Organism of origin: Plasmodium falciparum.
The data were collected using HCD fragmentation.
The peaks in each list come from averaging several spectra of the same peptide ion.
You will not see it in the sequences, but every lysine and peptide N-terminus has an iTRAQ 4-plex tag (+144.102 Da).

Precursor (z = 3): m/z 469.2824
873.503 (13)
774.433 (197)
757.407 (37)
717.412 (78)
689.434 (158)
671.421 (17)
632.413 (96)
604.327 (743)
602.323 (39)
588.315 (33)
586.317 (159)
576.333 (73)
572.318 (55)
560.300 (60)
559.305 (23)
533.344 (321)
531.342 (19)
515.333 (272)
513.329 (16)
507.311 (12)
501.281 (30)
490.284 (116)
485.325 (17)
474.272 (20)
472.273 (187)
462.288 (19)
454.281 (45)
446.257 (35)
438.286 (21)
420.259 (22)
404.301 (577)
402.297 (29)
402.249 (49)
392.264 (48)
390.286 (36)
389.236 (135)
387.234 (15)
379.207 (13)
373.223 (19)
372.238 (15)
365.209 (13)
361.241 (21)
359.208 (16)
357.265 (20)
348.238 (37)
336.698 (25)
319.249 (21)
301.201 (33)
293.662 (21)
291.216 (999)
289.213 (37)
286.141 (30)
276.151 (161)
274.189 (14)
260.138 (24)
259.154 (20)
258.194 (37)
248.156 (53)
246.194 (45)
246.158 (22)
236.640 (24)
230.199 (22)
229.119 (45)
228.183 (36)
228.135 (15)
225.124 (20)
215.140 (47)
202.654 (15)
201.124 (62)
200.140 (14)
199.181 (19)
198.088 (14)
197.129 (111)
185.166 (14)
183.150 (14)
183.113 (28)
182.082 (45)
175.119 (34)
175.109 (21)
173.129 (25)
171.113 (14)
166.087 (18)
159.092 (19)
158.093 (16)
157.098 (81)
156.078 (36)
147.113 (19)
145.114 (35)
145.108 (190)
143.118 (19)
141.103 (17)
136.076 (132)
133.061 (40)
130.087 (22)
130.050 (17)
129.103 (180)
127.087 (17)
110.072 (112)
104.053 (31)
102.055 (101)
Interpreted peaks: 291.22 y1 | 404.30 y2 | 202.65 y2++ | 533.34 y3 | 632.41 y4 | 689.43 y5 | 276.15 b1 | 389.24 b2 | 490.28 b3 | 604.33 b4 | 717.41 b5 | 774.43 b6 | 873.50 b7 | 274.19 y1-NH3 | 515.33 y3-H2O | 671.42 y5-H2O | 472.27 b3-H2O | 586.32 b4-H2O | 757.41 b6-NH3 | 248.16 a1 | 361.24 a2 | 462.29 a3 | 576.33 a4 | 129.10 int(GV-CO) | 143.12 int(IG-CO) | 157.10 int(GV) | 171.11 int(IG) | 197.13 int(LT-H2O) | 200.14 int(NI-CO) | 201.12 int(VE-CO) | 215.14 int(LT) | 228.14 int(NI) | 229.12 int(VE) | 286.14 int(GVE) | 102.06 imm. E | 104.05 imm. M | 145.11 whole tag
Candidate: MLTNIGVELK
Reliability: 99%
Explained intensity: 74%
Residues the ladder does not order: none